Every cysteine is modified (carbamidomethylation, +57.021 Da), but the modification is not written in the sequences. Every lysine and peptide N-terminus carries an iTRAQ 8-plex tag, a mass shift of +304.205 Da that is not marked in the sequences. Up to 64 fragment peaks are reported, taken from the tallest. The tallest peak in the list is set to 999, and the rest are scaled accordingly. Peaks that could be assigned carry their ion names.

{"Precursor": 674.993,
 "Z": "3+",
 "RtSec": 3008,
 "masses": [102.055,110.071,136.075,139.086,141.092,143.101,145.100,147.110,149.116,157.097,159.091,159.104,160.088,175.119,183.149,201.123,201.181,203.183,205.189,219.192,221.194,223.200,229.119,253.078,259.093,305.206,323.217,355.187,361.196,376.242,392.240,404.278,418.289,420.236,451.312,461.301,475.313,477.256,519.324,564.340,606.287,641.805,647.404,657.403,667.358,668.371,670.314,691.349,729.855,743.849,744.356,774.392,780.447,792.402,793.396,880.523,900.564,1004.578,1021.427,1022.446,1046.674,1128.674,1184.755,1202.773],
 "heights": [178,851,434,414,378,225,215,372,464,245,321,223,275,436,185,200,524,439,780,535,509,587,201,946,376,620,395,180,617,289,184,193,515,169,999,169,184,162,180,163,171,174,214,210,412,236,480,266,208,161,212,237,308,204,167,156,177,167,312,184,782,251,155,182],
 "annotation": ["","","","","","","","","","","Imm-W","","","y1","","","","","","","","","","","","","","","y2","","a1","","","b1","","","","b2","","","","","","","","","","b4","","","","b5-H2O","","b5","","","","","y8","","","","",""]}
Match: DGVDTPLPDDAFDWR
Confidence: 85%
Elemental formula: C83[13C]7H131N22[15N]O30
Calculated monoisotopic mass: 2021.9637 Da
Explained intensity: 14%
Protein match: Putative peroxisomal N(1)-acetyl-spermine/spermidine oxidase-like isoform X1 (C7M84_021663, A0A423U8D3)
Position in protein: 110-124
Cleavage: one end was not made by the enzyme

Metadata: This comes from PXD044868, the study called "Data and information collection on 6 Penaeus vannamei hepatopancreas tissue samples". organism=Penaeus vannamei. Sample details: material: hepatopancreas; treatment: white spot syndrome virus infection; time: 12 h post infection. The protease used was trypsin. The data come from Q Exactive HF.